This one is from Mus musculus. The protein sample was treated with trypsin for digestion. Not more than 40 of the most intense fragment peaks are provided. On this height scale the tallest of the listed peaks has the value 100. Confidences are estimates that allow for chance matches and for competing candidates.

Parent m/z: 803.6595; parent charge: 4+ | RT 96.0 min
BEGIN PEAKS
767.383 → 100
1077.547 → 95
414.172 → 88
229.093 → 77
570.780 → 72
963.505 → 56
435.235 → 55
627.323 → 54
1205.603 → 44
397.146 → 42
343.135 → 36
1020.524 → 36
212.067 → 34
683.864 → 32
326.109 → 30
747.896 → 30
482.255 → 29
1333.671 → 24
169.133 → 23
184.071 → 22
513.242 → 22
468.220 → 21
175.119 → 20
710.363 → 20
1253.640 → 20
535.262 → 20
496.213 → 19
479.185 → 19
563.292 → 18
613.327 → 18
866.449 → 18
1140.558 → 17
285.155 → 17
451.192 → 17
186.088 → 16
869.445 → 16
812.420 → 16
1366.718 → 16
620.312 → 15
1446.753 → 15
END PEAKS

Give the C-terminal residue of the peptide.
Arginine [R].

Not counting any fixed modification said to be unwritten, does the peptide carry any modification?
No, none.

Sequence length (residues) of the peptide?
A total of 31 residues.

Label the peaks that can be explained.
m/z 175.119: y1 +R
m/z 435.235: y3 +PY
m/z 563.292: y4 +Q
m/z 710.363: y5 +F
m/z 767.383: y6 +G
m/z 866.449: y7 +V
m/z 963.505: y8 +P
m/z 482.255: y8^2
m/z 1020.524: y9 +G
m/z 1077.547: y10 +G
m/z 1205.603: y11 +Q
m/z 1333.671: y12 +Q
m/z 1446.753: y13 +L
m/z 229.093: b2 +NN
m/z 343.135: b3 +N
m/z 414.172: b4 +A
m/z 513.242: b5 +V
m/z 212.067: b2-NH3
m/z 326.109: b3-NH3
m/z 397.146: b4-NH3
m/z 496.213: b5-NH3
m/z 186.088: int(NA)
m/z 285.155: int(NAV)

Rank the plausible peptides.
NNNAVPAGEGLHAAHQAILQQGGPVGFQPYR
Est. probability: 0.99

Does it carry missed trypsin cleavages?
No site was missed.

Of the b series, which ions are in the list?
b2, b3, b4 and b5.